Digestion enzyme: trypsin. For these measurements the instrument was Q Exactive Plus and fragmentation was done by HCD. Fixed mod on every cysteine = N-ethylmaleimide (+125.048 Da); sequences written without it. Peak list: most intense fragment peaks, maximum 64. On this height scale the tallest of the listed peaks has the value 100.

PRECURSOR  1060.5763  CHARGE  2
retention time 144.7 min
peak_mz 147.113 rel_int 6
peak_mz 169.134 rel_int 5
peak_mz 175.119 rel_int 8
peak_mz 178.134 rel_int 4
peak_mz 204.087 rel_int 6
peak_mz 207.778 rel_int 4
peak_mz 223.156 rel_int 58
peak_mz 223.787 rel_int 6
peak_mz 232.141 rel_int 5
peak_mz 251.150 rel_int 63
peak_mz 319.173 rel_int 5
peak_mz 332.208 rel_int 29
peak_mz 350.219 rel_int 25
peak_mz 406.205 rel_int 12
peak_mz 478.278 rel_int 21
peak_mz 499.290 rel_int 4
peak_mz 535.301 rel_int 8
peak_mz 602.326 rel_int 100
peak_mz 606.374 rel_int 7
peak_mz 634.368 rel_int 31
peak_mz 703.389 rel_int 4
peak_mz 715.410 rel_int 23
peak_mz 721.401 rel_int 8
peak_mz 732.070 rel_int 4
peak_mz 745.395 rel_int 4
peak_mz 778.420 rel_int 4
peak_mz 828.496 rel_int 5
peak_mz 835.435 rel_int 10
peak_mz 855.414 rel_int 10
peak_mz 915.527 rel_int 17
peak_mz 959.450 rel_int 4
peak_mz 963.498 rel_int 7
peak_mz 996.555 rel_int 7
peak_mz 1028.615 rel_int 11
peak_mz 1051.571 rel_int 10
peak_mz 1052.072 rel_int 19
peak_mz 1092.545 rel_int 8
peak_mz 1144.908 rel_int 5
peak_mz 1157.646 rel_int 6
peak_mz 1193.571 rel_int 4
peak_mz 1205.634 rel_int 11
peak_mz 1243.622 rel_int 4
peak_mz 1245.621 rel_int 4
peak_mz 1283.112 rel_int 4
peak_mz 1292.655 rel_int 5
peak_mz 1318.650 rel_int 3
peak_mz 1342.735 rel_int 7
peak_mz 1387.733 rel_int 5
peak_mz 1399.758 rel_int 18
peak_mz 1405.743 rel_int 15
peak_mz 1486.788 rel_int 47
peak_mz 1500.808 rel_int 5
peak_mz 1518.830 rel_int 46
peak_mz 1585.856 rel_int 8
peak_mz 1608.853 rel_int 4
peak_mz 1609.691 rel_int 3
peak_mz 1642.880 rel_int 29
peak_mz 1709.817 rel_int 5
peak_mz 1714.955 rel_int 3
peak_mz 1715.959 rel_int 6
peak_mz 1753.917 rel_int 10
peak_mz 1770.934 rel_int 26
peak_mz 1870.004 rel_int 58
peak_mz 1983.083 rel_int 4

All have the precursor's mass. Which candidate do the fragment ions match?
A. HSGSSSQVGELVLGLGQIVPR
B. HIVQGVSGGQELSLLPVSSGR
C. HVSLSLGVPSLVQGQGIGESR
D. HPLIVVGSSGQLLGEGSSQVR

Option B. Matched b and y ion counts: 2 for A, 33 for B, 2 for C and 2 for D.

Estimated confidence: secure
Marked peaks:
175.119 → y1
232.141 → y2
319.173 → y3
406.205 → y4
602.326 → y6
715.410 → y7
828.496 → y8
915.527 → y9
1028.615 → y10
1157.646 → y11
1342.735 → y13
1399.758 → y14
1486.788 → y15
1585.856 → y16
1642.880 → y17
1770.934 → y18
1870.004 → y19
1983.083 → y20
251.150 → b2
350.219 → b3
478.278 → b4
535.301 → b5
634.368 → b6
721.401 → b7
778.420 → b8
835.435 → b9
963.498 → b10
1092.545 → b11
1205.634 → b12
1292.655 → b13
1405.743 → b14
1518.830 → b15
1714.955 → b17
1753.917 → y18-NH3
332.208 → b3-H2O
1387.733 → b14-H2O
1500.808 → b15-H2O
223.156 → a2
606.374 → a6
1051.571 → prec-H2O^2
1052.072 → prec-NH3^2
1715.959 → b17 13C